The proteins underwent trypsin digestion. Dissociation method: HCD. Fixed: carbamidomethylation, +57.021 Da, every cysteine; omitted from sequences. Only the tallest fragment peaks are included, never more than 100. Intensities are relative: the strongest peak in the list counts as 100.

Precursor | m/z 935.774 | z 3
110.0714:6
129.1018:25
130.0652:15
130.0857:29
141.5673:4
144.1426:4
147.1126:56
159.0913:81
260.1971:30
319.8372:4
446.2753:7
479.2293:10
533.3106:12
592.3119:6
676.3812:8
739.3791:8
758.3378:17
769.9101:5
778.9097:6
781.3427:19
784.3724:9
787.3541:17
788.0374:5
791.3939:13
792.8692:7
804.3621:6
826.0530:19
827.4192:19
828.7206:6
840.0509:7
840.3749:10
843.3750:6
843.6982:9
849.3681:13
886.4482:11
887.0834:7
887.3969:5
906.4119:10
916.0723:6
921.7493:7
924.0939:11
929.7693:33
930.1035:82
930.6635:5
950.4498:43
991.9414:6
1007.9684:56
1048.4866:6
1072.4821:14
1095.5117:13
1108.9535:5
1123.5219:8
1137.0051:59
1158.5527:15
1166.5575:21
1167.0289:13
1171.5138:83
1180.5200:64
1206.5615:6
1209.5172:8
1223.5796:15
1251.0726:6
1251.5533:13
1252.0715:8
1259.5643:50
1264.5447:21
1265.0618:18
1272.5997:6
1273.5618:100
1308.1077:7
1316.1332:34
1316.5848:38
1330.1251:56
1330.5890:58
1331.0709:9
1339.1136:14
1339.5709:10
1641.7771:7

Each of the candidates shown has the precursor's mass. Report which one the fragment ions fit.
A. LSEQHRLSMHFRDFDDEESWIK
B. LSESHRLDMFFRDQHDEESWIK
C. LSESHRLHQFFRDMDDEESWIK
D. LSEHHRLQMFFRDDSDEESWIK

Answer: C, LSESHRLHQFFRDMDDEESWIK.

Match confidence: firm, 99%
Fragment annotation: b20(2+) (1273.5618), b19-H2O(2+) (1171.5138), prec-NH3(3+) (930.1035), W immonium (159.0913), b19(2+) (1180.5200), b18(2+) (1137.0051), y1 (147.1126), b16(2+) (1007.9684), b21(2+) (1330.1251), b15(2+) (950.4498), prec-H2O(3+) (929.7693), y2 (260.1971), y1-NH3 (130.0857), y1-H2O (129.1018), b20-H2O(2+) (1264.5447), b13(2+) (827.4192), y19(3+) (826.0530), b20-NH3(2+) (1265.0618), b17(2+) (1072.4821), y6 (791.3939), y4 (533.3106), y7 (906.4119), y3 (446.2753), y16(2+) (1048.4866), y15(2+) (991.9414), H immonium (110.0714), b12(2+) (769.9101)
Likely co-fragmented peptide: HTGPGILSM(+15.99)ANAGPNTNGSQFFICTAK, charge 3, m/z 936.44; its peaks: y4 (479.2293), y5 (592.3119), b7 (676.3812), y6 (739.3791), y7 (886.4482), b12 (1166.5575), b13 (1223.5796), y11 (1272.5997), y15 (1641.7771)